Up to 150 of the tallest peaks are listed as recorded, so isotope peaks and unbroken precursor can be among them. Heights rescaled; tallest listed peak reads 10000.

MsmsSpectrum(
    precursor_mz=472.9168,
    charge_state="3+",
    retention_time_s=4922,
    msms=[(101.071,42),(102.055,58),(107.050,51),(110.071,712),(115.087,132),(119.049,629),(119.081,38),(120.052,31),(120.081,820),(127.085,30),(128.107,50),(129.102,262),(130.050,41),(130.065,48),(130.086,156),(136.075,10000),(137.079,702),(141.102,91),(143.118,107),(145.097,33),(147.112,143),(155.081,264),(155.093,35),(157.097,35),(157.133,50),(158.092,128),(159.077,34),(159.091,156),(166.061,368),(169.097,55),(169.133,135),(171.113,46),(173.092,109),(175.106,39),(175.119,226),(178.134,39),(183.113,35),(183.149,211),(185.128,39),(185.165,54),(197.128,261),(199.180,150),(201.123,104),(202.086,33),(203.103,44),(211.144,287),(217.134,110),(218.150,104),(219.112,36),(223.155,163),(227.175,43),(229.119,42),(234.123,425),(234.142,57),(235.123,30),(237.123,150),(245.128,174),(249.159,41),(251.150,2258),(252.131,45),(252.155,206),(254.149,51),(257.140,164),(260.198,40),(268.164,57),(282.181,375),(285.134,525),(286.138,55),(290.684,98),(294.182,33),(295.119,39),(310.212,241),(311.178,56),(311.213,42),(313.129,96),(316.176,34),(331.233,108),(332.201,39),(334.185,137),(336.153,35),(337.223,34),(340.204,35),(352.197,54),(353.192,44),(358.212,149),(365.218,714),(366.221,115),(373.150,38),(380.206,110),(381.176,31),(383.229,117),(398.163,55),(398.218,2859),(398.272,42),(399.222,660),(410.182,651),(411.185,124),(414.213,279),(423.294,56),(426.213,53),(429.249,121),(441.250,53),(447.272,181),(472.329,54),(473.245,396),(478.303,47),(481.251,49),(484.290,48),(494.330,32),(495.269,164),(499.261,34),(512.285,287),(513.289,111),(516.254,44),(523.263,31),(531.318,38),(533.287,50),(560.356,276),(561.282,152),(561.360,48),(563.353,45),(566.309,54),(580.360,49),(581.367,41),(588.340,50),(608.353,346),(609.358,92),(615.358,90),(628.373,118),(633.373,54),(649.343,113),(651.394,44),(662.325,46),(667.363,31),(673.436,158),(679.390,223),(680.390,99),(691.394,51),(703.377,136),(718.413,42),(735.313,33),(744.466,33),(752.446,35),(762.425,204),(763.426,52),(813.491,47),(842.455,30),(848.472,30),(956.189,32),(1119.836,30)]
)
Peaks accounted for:
147.112 → y1+
218.150 → y2+
331.233 → y3+
588.340 → y5+
703.377 → y6+
352.197 → y6++
203.103 → b2+
129.102 → y1-H2O+
130.086 → y1-NH3+
201.123 → y2-NH3+
649.343 → y12-H2O++
175.106 → a2+
102.055 → imm. E
159.091 → imm. W
ID: TTPATELDAWLAK (very likely)
Modified residues: none
Molecular formula: C64H101N15O21
Calculated mass: 1415.7296 Da
Intensity explained: 4%
Bonds covered: 6 of 12
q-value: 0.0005
Organism: Homo sapiens
Measured neutral mass: 1415.729 Da
Order taken from the database: P3-L7, A9-W10

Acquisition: Organism(s): Homo sapiens. Conditions of this sample: strain: UM-UC-3; material: cultured cells; genotype: empty vector control; health: urothelial carcinoma; medium: DMEM GlutaMAX with 10% fetal calf serum. Enzyme used for proteolysis: trypsin. Instrument and fragmentation method: Q Exactive, HCD.